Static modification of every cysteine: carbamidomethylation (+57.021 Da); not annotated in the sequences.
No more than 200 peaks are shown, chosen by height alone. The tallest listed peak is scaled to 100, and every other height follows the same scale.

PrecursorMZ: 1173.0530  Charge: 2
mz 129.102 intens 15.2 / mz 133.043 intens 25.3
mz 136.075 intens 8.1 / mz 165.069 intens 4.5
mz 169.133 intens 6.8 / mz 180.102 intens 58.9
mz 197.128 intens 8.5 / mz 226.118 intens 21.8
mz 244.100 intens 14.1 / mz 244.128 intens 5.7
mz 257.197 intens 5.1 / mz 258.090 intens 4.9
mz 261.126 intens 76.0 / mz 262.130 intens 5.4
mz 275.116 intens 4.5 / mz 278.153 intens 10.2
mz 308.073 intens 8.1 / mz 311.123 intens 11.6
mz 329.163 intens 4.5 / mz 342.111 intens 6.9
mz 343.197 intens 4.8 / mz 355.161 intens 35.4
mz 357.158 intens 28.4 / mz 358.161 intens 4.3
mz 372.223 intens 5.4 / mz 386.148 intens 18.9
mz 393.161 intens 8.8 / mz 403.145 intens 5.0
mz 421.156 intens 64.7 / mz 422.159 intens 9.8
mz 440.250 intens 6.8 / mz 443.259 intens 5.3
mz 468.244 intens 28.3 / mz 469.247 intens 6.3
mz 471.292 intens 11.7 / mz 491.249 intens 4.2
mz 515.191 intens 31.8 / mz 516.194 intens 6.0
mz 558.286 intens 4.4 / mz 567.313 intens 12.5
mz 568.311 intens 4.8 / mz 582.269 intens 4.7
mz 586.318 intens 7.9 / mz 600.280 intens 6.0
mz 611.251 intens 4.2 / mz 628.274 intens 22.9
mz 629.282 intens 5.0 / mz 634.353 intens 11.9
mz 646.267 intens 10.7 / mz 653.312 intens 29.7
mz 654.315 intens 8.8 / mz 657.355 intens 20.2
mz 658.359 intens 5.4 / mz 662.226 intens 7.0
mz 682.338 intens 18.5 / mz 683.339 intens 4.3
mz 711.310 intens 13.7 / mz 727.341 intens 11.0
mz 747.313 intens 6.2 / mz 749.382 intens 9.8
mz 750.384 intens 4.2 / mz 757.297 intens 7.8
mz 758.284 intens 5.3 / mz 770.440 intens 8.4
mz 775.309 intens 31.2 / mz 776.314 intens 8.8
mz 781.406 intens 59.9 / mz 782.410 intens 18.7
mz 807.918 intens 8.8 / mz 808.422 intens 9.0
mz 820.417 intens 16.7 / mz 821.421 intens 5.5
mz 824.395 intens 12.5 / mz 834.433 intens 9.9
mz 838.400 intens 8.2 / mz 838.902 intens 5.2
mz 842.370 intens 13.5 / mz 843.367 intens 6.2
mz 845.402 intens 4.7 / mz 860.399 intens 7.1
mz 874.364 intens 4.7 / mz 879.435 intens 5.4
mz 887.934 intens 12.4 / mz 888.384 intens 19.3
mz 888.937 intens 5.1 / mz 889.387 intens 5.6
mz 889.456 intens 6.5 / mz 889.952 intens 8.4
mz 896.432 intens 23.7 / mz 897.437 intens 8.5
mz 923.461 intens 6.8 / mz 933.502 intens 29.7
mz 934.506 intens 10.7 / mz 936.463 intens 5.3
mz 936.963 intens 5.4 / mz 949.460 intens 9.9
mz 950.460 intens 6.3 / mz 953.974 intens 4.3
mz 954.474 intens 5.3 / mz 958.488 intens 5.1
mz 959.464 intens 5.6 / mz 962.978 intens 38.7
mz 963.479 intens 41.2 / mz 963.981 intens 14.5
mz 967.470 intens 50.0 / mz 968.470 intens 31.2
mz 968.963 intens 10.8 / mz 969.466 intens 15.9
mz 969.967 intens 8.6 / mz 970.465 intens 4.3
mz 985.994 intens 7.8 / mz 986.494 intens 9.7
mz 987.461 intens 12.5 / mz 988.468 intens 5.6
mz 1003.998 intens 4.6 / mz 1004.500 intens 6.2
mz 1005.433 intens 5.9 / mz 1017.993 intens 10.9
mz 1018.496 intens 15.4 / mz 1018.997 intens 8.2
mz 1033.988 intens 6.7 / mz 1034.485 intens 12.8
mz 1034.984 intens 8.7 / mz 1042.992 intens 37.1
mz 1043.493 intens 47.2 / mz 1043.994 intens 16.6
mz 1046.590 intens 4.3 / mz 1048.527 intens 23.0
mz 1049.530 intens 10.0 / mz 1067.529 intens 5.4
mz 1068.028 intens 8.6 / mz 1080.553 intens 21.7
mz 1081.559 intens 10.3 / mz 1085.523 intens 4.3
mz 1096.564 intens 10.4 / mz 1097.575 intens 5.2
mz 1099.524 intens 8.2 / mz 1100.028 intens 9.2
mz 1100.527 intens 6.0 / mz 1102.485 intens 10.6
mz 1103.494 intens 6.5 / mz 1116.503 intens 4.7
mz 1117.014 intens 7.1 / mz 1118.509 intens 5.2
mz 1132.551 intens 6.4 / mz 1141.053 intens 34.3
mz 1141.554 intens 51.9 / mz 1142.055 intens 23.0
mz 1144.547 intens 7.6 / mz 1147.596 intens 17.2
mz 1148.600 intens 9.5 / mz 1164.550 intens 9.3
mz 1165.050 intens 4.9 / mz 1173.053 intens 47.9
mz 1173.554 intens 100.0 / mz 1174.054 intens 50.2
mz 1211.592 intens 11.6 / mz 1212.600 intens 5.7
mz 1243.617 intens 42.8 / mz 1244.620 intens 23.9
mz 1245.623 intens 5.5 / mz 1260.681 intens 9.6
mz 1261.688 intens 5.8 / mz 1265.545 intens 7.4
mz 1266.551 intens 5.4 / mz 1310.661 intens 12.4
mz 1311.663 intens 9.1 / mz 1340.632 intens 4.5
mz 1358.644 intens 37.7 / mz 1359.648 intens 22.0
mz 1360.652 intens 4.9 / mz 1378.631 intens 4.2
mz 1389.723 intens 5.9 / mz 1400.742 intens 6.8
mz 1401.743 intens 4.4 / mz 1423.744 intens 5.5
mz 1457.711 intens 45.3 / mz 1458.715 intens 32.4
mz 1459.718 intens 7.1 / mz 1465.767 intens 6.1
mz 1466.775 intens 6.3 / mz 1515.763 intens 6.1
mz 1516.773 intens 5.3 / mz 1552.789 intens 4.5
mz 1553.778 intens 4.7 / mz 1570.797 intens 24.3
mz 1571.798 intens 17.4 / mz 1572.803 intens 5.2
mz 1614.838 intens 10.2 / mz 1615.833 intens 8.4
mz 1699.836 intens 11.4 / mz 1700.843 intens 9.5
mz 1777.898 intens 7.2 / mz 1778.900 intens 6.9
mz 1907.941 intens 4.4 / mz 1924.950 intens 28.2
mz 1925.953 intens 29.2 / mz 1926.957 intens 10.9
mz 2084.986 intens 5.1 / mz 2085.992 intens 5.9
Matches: {"LM(+15.99)CPQEIVDYIADKKDVYE": "confident, 99%"}
Modifications: oxidation on M2
Monoisotopic mass: 2344.0967 Da
Mass error: -2.2 ppm
Share of listed intensity explained: 71%
Bonds covered: 15 of 18
Protein match: Acyl carrier protein, mitochondrial (NDUFAB1, O14561)
Location: 138-156
Precursor neutral mass: 2344.091 Da
Order not shown by the fragments: P4-Q5, K15-V17
What each peak is:
133.04,immonium C(cam)
136.08,immonium Y
197.13,b2-CH4SO+
226.12,PQ internal
244.13,DK internal
257.20,KK internal
258.09,CP internal
261.13,b2+
262.13,b2+ iso1
308.07,M(+15.99)C internal
311.12,y2+
343.20,KDV internal
355.16,PQE internal
357.16,b3-CH4SO+
358.16,b3-CH4SO+ iso1
372.22,DKK internal
386.15,CPQ internal
393.16,a3+
403.15,b3-H2O+
421.16,b3+
422.16,b3+ iso1
443.26,ADKK internal
468.24,PQEI internal
469.25,PQEI internal iso1
471.29,KKDV internal
491.25,IVDY internal
515.19,CPQE internal
516.19,CPQE internal iso1
567.31,PQEIV internal
568.31,PQEIV internal iso1
582.27,b5-CH4SO+
646.27,b5+
653.31,y5+
654.32,y5+ iso1
682.34,PQEIVD internal
683.34,PQEIVD internal iso1
711.31,b6-CH4SO+
747.31,a6+
757.30,b6-H2O+
758.28,b6-NH3+
775.31,b6+
776.31,b6+ iso1
781.41,y6+
782.41,y6+ iso1
824.40,b7-CH4SO+
896.43,y7+
897.44,y7+ iso1
923.46,b8-CH4SO+
949.46,y8-H2O+
950.46,y8-H2O+ iso1
953.97,y16-H2O++
954.47,y16-H2O++ iso1
959.46,b16-H2O++
962.98,y16++
963.48,y16++ iso1
963.98,y16++ iso2
967.47,y8+
968.47,y8+ iso1
969.47,y8+ iso2
970.47,y8+ iso3
987.46,b8+
988.47,b8+ iso1
1017.99,b17++
1018.50,b17++ iso1
1019.00,b17++ iso2
1033.99,y17-H2O++
1034.49,y17-NH3++
1034.98,y17-NH3++ iso1
1042.99,y17++
1043.49,y17++ iso1
1043.99,y17++ iso2
1080.55,y9+
1081.56,y9+ iso1
1099.52,b18++
1100.03,b18++ iso1
1100.53,b18++ iso2
1102.49,b9+
1103.49,b9+ iso1
1116.50,y18++
1117.01,y18++ iso1
1141.05,precursor-CH4SO++
1141.55,precursor-CH4SO++ iso1
1142.06,precursor-CH4SO++ iso2
1173.05,precursor++
1173.55,precursor++ iso1
1174.05,precursor++ iso2
1243.62,y10+
1244.62,y10+ iso1
1245.62,y10+ iso2
1265.55,b10+
1266.55,b10+ iso1
1340.63,y11-H2O+
1358.64,y11+
1359.65,y11+ iso1
1360.65,y11+ iso2
1378.63,b11+
1457.71,y12+
1458.72,y12+ iso1
1459.72,y12+ iso2
1552.79,y13-H2O+
1553.78,y13-NH3+
1570.80,y13+
1571.80,y13+ iso1
1572.80,y13+ iso2
1699.84,y14+
1700.84,y14+ iso1
1924.95,y16+
1925.95,y16+ iso1
1926.96,y16+ iso2
2084.99,y17+
2085.99,y17+ iso1

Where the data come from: The sample was obtained from Homo sapiens. Sample conditions: material: right atrium biopsy; clinical group: mitral valve regurgitation; fraction: 11. The protease used was trypsin. Peptides were fragmented with HCD and the spectra were recorded on Q Exactive.